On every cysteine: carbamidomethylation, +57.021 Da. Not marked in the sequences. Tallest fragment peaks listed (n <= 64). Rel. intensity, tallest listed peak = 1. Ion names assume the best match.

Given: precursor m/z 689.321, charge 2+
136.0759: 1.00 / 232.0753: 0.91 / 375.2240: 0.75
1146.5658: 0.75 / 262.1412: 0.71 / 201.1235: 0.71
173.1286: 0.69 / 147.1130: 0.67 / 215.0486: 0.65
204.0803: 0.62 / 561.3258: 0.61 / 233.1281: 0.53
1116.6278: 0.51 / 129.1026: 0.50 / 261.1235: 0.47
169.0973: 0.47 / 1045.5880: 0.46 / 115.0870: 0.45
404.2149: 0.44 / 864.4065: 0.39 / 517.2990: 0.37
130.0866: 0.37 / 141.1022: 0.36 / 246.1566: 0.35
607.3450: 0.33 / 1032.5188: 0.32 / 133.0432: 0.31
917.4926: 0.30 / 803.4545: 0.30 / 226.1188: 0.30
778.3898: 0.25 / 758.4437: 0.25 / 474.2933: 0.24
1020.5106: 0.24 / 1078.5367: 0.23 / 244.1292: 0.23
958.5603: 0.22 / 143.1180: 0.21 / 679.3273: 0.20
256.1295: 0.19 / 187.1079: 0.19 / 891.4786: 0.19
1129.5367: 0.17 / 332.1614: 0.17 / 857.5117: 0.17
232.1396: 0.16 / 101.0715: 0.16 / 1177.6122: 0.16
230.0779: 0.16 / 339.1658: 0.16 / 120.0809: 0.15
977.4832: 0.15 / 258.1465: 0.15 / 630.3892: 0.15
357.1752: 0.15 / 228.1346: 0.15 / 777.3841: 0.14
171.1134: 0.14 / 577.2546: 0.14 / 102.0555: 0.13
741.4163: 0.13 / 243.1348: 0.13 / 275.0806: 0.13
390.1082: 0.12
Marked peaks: 102.0555 = imm. E, 129.1026 = y1-H2O, 130.0866 = y1-NH3, 133.0432 = imm. C(cam), 147.1130 = y1, 204.0803 = a2, 232.0753 = b2, 244.1292 = y2-H2O, 262.1412 = y2, 339.1658 = internal NLE-H2O, 357.1752 = internal NLE, 375.2240 = y3, 390.1082 = internal CND, 474.2933 = y4, 561.3258 = y5, 803.4545 = y7, 917.4926 = y8, 1032.5188 = y9, 1129.5367 = y10-NH3, 1146.5658 = y10
Candidate sequences:
- ACNDNLESVLDK (99%)
Modifications: only the fixed ones
Chemical formula: C55H92N16O23S
Intensity explained: 39%
Cleavages seen: 9 of 11
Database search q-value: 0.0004
Order not fixed by the main ion series: A1-C2, L6-E7

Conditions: Enzymatic digestion was performed using trypsin. Ion dissociation was performed by HCD.